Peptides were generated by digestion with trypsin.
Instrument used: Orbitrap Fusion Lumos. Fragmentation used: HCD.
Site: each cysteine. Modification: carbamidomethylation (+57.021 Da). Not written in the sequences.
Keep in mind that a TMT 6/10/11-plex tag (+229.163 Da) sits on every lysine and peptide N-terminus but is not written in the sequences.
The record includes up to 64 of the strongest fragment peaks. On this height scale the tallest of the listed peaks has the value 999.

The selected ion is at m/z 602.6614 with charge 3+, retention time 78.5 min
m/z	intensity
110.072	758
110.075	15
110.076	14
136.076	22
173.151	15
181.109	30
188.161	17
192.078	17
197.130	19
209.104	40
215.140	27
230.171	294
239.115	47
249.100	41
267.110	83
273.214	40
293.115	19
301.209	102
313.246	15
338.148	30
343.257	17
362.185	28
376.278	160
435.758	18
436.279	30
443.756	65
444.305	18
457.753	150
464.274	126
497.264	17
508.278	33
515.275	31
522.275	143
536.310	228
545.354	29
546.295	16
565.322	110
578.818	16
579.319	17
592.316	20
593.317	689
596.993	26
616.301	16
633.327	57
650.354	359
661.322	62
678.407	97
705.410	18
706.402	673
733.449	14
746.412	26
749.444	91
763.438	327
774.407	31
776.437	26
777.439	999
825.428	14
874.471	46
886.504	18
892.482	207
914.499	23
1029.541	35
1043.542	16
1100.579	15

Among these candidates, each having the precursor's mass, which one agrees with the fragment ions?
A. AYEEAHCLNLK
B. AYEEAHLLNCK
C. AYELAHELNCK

It is C, AYELAHELNCK. The matched b and y ions number 4 for A, 10 for B and 18 for C.

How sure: near certain, 99%
Fragment assignments:
| m/z | ion |
|---|---|
| 777.439 | b5 |
| 110.072 | H immonium |
| 593.317 | b3 |
| 706.402 | b4 |
| 650.354 | y3 |
| 763.438 | y4 |
| 230.171 | tag ion |
| 536.310 | y2 |
| 892.482 | y5 |
| 376.278 | y1 |
| 457.753 | b6 2+ |
| 522.275 | b7 2+ |
| 464.274 | b2 |
| 565.322 | a3 |
| 301.209 | b1 |
| 678.407 | a4 |
| 749.444 | a5 |
| 267.110 | int(HE) |
| 633.327 | y3-NH3 |
| 239.115 | int(HE-CO) |
| 874.471 | y5-H2O |
| 249.100 | int(HE-H2O) |
| 209.104 | int(AH) |
| 273.214 | a1 |
| 1029.541 | y6 |
| 515.275 | y6 2+ |
| 436.279 | a2 |
| 181.109 | int(AH-CO) |
| 338.148 | int(AHE) |
| 746.412 | y4-NH3 |
| 596.993 | precursor-NH3 3+ |
| 914.499 | b6 |
| 136.076 | Y immonium |
| 293.115 | int(YE) |
| 886.504 | a6 |
| 579.319 | b8 2+ isotope |
| 578.818 | b8 2+ |
| 1043.542 | b7 |
| 1100.579 | y7 |